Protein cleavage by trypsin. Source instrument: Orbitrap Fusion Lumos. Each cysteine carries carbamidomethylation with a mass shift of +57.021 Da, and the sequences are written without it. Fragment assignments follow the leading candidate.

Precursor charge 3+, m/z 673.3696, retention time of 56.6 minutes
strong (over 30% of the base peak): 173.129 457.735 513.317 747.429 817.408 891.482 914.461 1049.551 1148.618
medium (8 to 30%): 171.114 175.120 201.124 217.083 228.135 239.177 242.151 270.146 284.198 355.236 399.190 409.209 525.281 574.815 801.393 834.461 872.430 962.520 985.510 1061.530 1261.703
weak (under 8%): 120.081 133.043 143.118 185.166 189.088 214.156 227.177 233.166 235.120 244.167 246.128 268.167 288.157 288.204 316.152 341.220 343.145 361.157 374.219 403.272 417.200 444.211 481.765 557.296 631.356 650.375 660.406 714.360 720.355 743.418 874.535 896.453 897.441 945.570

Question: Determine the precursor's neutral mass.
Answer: 2017.087 Da. Working: subtract the proton mass 1.00728 from the m/z, then multiply by 3.

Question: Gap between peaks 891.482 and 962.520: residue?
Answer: Delta = 71.038; match: alanine (A) (residue mass 71.037).

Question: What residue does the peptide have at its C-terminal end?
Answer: Arginine, R.

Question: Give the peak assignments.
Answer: a2 = 173.129; y11 = 1049.551; y7 = 747.429; y5 = 513.317; y9 = 891.482; y12 = 1148.618; int. AV = 171.114; b2 = 201.124; y10 = 962.520; int. SE = 217.083; y11²⁺ = 525.281; y13 = 1261.703; y12²⁺ = 574.815; int. QL = 242.151; b4-H2O = 399.190; y1 = 175.120; int. VQ = 228.135; b3-H2O = 270.146; int. QLL = 355.236; y8 = 834.461; b3 = 288.157; int. SEV = 316.152; y13²⁺ = 631.356; int. AV-CO = 143.118; b4 = 417.200; int. LL = 227.177; y7²⁺ = 374.219; int. VQL = 341.220; y10²⁺ = 481.765; int. QL-CO = 214.156; int. SE-CO = 189.088; int. PH = 235.120; int. PAV = 268.167; y6 = 650.375; int. SEVQ = 444.211; y15-NH3²⁺ = 743.418

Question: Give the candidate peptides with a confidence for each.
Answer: SISEVQLLVSAGSPHPAVAR (0.99)

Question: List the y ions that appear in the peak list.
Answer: y1, y5, y6, y7, y8, y9, y10, y11, y12 and y13.

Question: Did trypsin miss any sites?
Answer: No site was missed.